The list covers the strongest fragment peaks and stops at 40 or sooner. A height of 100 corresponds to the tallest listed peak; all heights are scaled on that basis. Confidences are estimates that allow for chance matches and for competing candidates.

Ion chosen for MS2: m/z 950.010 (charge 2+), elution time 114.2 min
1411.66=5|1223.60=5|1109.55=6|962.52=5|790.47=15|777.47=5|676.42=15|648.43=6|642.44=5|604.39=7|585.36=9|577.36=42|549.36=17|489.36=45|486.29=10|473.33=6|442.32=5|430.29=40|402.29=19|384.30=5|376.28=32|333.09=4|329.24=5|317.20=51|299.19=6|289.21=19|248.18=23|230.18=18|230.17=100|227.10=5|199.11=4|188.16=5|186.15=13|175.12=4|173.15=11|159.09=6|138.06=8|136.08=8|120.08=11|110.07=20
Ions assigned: 376.28 [y_1 +K[TMT6plex]], 489.36 [y_2 +L], 604.39 [y_3 +D], 790.47 [y_4 +W], 962.52 [y_6 +GD], 1223.60 [y_8 +TC[Carbamidomethyl]], 317.20 [b_1 +[TMT6plex]-S], 430.29 [b_2 +I], 577.36 [b_3 +F], 676.42 [b_4 +V], 777.47 [b_5 +T], 1109.55 [b_8 +C[Carbamidomethyl]GD], 289.21 [a_1], 402.29 [a_2], 549.36 [a_3], 648.43 [a_4], 333.09 [int. C[Carbamidomethyl]GD], 120.08 [F immonium], 159.09 [W immonium], 230.17 [intact tag]
Proposed peptides:
1) [TMT6plex]-SIFVTC[Carbamidomethyl]GDWDLK[TMT6plex] [firm, 99%]
Modified residues: a TMT 6/10/11-plex tag on the N-terminus, carbamidomethylation on C6 and a TMT 6/10/11-plex tag on K12
Backbone bonds with an ion: 10 of 11
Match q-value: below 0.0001
Source protein: ERI1 exoribonuclease 3 (ERI3, O43414)
Residues whose order the peaks leave open: G7-D8

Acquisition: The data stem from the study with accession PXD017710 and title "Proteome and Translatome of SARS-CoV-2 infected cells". Sample species: Homo sapiens. Sample details: run type: fraction series; material: cells; fraction: 6. The digestion used trypsin. Acquired on Q Exactive HF with HCD.